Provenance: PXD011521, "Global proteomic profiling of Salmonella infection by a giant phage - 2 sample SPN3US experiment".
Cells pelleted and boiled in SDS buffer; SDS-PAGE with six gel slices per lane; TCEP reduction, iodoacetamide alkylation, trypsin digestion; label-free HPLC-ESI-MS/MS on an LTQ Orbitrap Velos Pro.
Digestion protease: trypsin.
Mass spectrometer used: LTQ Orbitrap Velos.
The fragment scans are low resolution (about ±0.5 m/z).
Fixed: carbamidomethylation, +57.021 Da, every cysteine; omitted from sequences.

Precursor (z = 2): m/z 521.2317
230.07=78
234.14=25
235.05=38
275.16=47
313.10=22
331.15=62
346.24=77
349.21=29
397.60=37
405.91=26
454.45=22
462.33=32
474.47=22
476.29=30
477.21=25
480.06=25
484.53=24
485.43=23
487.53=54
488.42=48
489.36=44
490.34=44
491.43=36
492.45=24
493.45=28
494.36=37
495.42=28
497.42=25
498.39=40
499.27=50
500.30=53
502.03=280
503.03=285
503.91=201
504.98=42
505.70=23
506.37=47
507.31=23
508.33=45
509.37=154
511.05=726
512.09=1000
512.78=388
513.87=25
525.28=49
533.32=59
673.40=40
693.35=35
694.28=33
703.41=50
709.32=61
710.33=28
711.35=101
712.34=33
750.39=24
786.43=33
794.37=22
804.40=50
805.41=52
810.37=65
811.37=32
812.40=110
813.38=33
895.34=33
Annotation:
| m/z | ion |
|---|---|
| 275.16 | y3 +GAK |
| 346.24 | y4 +A |
| 509.37 | y5 +Y |
| 711.35 | y6 +W(+15.99) |
| 812.40 | y7 +T |
| 230.07 | b2 +DN |
| 331.15 | b3 +T |
| 895.34 | b8 |
| 794.37 | y7-H2O |
| 313.10 | b3-H2O |
| 512.09 | precursor-H2O++ |
| 712.34 | y6 iso1 |
| 813.38 | y7 iso1 |
Ranked matches:
1. DNTW(+15.99)YAGAK (probable, 85%)
Elemental formula: C46H64N12O16
Error: -7.2 ppm
Matched intensity: 33%
Bond coverage: 6 of 8
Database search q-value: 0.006
Neutral mass: 1040.449 Da